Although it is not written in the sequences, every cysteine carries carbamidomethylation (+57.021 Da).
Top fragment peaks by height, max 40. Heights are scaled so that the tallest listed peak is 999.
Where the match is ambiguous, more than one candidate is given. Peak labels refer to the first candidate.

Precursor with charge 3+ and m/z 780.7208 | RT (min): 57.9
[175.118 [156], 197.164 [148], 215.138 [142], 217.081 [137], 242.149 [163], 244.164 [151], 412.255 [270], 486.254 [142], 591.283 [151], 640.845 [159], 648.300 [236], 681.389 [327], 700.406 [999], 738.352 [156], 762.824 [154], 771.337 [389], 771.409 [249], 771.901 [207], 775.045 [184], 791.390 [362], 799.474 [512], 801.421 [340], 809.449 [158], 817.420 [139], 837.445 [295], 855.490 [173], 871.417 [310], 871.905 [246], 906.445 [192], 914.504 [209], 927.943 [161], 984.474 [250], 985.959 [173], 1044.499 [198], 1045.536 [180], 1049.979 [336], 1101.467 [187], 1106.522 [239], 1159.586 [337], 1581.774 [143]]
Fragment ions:
700.406 → y6
799.474 → y7 +V
914.504 → y8 +D
1045.536 → y9 +M
1159.586 → y10 +N
1581.774 → y14
791.390 → y14^2+
927.943 → y16^2+ +IC
1049.979 → y18^2+ +ED
1106.522 → y19^2+ +L
486.254 → b4
1044.499 → b9
591.283 → b10^2+ +H
648.300 → b11^2+ +N
771.337 → b13^2+ +MD
762.824 → b13-17^2+
775.045 → prec-17^3+
Interpretation: KLEDICPSTHNMDVPNVSRK 99%
PTMs: only the fixed ones; Elemental formula: C97H162N30O33S2; Mass error: +1.9 ppm; Intensity explained: 51%; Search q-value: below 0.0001; Protein: Eukaryotic translation initiation factor 5A (eif5a2, A0A671YVD4); Protein positions: 69-88; Taxon: Sparus aurata; Measured neutral mass: 2339.141 Da

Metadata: Sample: Sparus aurata. Sample conditions: material: skin mucus; treatment: hypoxia. The protein sample was treated with trypsin for digestion. The experiment used Q Exactive as its mass spectrometer.